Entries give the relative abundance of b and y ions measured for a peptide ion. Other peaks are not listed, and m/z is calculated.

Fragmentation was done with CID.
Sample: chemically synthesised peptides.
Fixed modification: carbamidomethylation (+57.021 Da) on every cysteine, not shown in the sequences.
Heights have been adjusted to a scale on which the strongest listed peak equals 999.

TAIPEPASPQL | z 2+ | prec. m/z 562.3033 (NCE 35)
173.092 60 b2
260.160 10 y2
286.176 360 b3
357.213 370 y3
383.229 20 b4
444.245 500 y4
512.271 779 b5
515.282 60 y5
609.324 30 b6
612.335 979 y6
680.361 500 b7
767.393 390 b8
838.430 999 y8
864.446 60 b9
992.505 120 b10

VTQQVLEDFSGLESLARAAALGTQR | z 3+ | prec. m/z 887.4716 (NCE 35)
358.706 10 y7(2+)
457.241 30 b4
461.247 20 y4
556.309 70 b5
607.852 40 y12(2+)
645.368 20 y6
669.393 30 b6
672.373 20 y13(2+)
757.426 70 y15(2+)
798.436 30 b7
800.942 80 y16(2+)
874.476 120 y17(2+)
913.463 10 b8
931.990 310 y18(2+)
996.511 480 y19(2+)
1008.523 10 b19(2+)
1044.042 20 b20(2+)
1053.053 999 y20(2+)
1060.531 20 b9
1100.584 20 b21(2+)
1102.587 300 y21(2+)
1129.095 10 b22(2+)
1147.563 10 b10
1166.616 220 y22(2+)
1230.646 50 y23(2+)

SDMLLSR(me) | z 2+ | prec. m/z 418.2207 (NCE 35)
189.135 90 y1
203.066 180 b2
251.671 10 y4(2+)
276.167 380 y2
317.191 250 y5(2+)
334.107 300 b3
374.705 40 y6(2+)
389.251 999 y3
447.191 430 b4
502.335 470 y4
560.275 260 b5
633.375 470 y5
647.307 60 b6

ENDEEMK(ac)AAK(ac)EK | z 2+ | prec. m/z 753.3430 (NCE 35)
244.093 10 b2
276.155 130 y2
359.120 20 b3
445.244 10 y7(2+)
446.261 559 y3
459.679 50 b7(2+)
488.162 30 b4
509.766 20 y8(2+)
517.298 619 y4
574.287 40 y9(2+)
588.335 999 y5
615.769 20 b10(2+)
617.205 60 b5
631.800 60 y10(2+)
680.290 20 b11(2+)
688.822 120 y11(2+)
758.441 160 y6
889.481 390 y7
918.351 140 b7
989.388 120 b8
1018.524 250 y8
1060.425 130 b9
1147.566 70 y9
1230.531 150 b10
1262.593 80 y10
1359.573 100 b11

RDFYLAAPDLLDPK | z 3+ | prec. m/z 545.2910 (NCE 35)
244.166 230 y2
348.179 60 b5(2+)
359.193 130 y3
383.698 490 b6(2+)
399.224 869 y7(2+)
419.204 919 b3
434.742 240 y8(2+)
467.743 20 b8(2+)
470.261 70 y9(2+)
472.277 40 y4
526.803 120 y10(2+)
582.267 210 b4
585.361 20 y5
638.340 190 b11(2+)
695.351 270 b5
700.388 30 y6
766.388 400 b6
797.440 999 y7
837.425 450 b7
868.477 100 y8
939.515 50 y9

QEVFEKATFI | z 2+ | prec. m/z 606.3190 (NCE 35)
258.108 143 b2
279.170 714 y2
357.177 428 b3
477.768 285 y8(2+)
504.245 143 b4
540.772 999 b9(2+)
579.350 999 y5
708.393 714 y6
855.461 999 y7
933.468 285 b8
954.529 571 y8

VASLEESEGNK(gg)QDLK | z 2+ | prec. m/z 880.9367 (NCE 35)
258.145 20 b3
260.197 90 y2
371.229 30 b4
375.224 170 y3
458.746 50 y7(2+)
500.271 70 b5
503.282 200 y4
523.267 20 y8(2+)
566.783 30 y9(2+)
629.314 100 b6
629.799 30 b11(2+)
631.305 40 y10(2+)
695.826 110 y11(2+)
716.346 50 b7
745.420 290 y5
751.342 40 b13(2+)
752.368 180 y12(2+)
795.884 579 y13(2+)
807.884 50 b14(2+)
831.402 90 y14(2+)
845.389 140 b8
859.463 240 y6
902.410 30 b9
916.485 999 y7
1016.453 80 b10
1045.527 380 y8
1132.559 809 y9
1258.591 180 b11
1261.602 500 y10
1386.650 120 b12
1390.645 290 y11
1501.677 300 b13
1503.729 30 y12
1590.761 30 y13
1614.761 140 b14

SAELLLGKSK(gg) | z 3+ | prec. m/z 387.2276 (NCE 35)
131.081 230 y1(2+)
159.076 340 b2
174.598 20 y2(2+)
238.645 30 y3(2+)
261.156 20 y1
267.156 100 y4(2+)
288.119 80 b3
323.698 270 y5(2+)
348.188 90 y2
380.240 130 y6(2+)
401.203 90 b4
406.747 30 b8(2+)
436.782 150 y7(2+)
476.283 60 y3
501.303 999 y8(2+)
514.287 410 b5
533.304 539 y4
536.822 80 y9(2+)
627.371 30 b6
646.388 210 y5
684.393 20 b7
759.472 60 y6

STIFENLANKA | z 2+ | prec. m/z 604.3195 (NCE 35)
189.087 30 b2
218.150 80 y2
302.171 70 b3
315.682 40 y6(2+)
332.193 160 y3
403.230 190 y4
449.239 120 b4
453.738 40 y8(2+)
510.280 180 y9(2+)
516.314 110 y5
559.796 999 b10(2+)
560.803 869 y10(2+)
578.282 230 b5
630.357 240 y6
692.325 130 b6
759.400 250 y7
805.409 200 b7
876.446 150 b8
906.468 529 y8
990.489 230 b9
1019.552 160 y9